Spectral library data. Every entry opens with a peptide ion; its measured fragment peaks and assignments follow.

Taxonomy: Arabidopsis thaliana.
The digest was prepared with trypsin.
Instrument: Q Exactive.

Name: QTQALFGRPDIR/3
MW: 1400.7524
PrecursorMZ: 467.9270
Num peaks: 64
120.082 25 F immonium
129.103 22
130.087 12
136.076 50
140.072 11
143.118 10
147.113 19
157.098 3
158.094 3 y1-NH3
167.082 4
171.114 5
173.128 3
175.119 31 y1
184.109 10
185.093 9
197.130 4
199.109 5
199.181 33
201.124 4
212.105 5 b2-H2O
213.088 4 b2-NH3
229.120 4
233.130 6
244.130 3
269.160 4
286.141 10
288.204 100 y2
323.136 13
341.148 11 b3-NH3
357.206 4 y6++
357.252 15
387.216 43
390.210 6
391.233 11
417.178 5
426.212 4 int(GRPD)
430.742 5 y7++
444.283 12
461.925 3 precursor-H2O+++
462.255 4 precursor-NH3+++
487.289 4 y8++
500.283 4 y4
522.804 5 y9++
537.315 31
548.783 11 b10-H2O++
573.282 14
575.324 18
586.837 3 y10++
637.361 4 y11++
676.374 43
686.359 13
706.340 3
707.342 11
709.329 50
757.402 15
763.394 3
773.426 29
774.439 4
821.369 18
822.395 14
843.440 4 y7-NH3
868.430 5
885.460 13 b8-NH3
986.506 4
Conf.: 0.99

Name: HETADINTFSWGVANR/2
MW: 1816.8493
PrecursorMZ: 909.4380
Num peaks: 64
120.082 1 F immonium
129.103 2
136.076 2
138.067 4
159.092 1 W immonium
175.120 11 y1
176.083 3
194.093 5
213.088 3
221.105 11
222.087 2
239.115 35 a2
249.100 24 b2-H2O
250.083 3
267.110 100 b2
272.137 2 y2-NH3
288.121 2 int(TAD)
289.163 3 y2
306.121 12
332.136 2
343.173 3 y3-NH3
350.147 3 b3-H2O
360.202 10 y3
368.158 11 b3
399.153 2
417.166 3 int(ETAD)
421.185 4 b4-H2O
439.196 6 b4
459.270 2 y4
516.292 13 y5
536.211 7 b5-H2O
554.223 27 b5
639.313 7 a6
649.301 4 b6-H2O
667.310 11 b6
702.372 11 y6
781.356 7 b7
789.407 19 y7
864.385 3 b8-H2O
882.393 4 b8
891.428 4
891.924 7
900.433 17 precursor-H2O++
936.475 15 y8
1037.521 20 y9
1116.504 3 b10
1134.544 5 y10-NH3
1135.531 3
1151.568 40 y10
1153.550 6
1264.652 33 y11
1362.651 3 y12-NH3
1379.680 21 y12
1433.702 2 y13-NH3
1450.718 21 y13
1458.682 2 b13
1507.717 4
1533.754 9 y14-H2O
1534.752 12 y14-NH3
1535.732 5
1551.766 72 y14
1662.778 5
1680.809 22 y15
1682.836 6
Conf.: 0.99

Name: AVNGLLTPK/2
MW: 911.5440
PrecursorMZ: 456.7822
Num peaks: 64
120.082 10
127.087 5
129.103 44 y1-H2O
130.087 11 y1-NH3
136.077 16
141.103 6
143.119 100 a2
147.113 18 y1
159.093 4
169.099 6
171.114 31 b2
172.072 7
173.093 6
175.120 17
185.166 53
186.125 21
197.130 4
199.182 8
201.089 11
201.124 12
213.161 24
214.119 10
215.141 10
226.156 10 y2-H2O
229.118 7
237.125 41
242.187 9
243.135 9
244.167 56 y2
246.157 17
260.200 5
265.120 10
275.209 12
285.157 20 b3
301.189 6
308.664 8
314.174 11
341.221 18
345.215 19 y3
388.294 6
398.243 6 int(NGLL)
407.776 5
427.260 7
440.293 8 y4-H2O
459.337 7
482.269 5
499.288 5
519.268 8
536.285 31
572.417 12
587.281 26
614.339 8
616.324 21
628.406 16 y6
649.369 16
682.419 6
683.448 8
701.460 43
702.310 5
724.440 6 y7-H2O
725.436 8
742.451 43 y7
814.542 19
830.399 5
Conf.: 0.99

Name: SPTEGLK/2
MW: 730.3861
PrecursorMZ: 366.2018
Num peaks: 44
120.081 13
129.093 5
129.103 88 y1-H2O
130.087 40 y1-NH3
143.118 70 int(GL-CO)
147.113 60 y1
157.098 51 a2
171.113 15 int(GL)
173.129 6
183.114 4
185.093 24 b2
185.165 4
199.109 6 int(PT)
203.104 4 int(TE-CO)
209.092 5
226.119 7
231.098 4 int(TE)
244.093 18
246.182 8
260.199 6 y2
262.140 12
286.142 5 b3
287.138 5
288.120 25 int(TEG)
315.132 30
317.219 41 y3
322.685 81 y6++
328.150 4 int(PTE)
342.199 4
351.204 4
374.241 5
385.172 7 int(PTEG)
428.252 15 y4-H2O
445.280 7
446.263 22 y4
470.260 6
488.308 13
503.287 4
547.310 100 y5
557.295 18
560.308 34
618.339 5
633.306 4
644.367 24 y6
Conf.: 0.99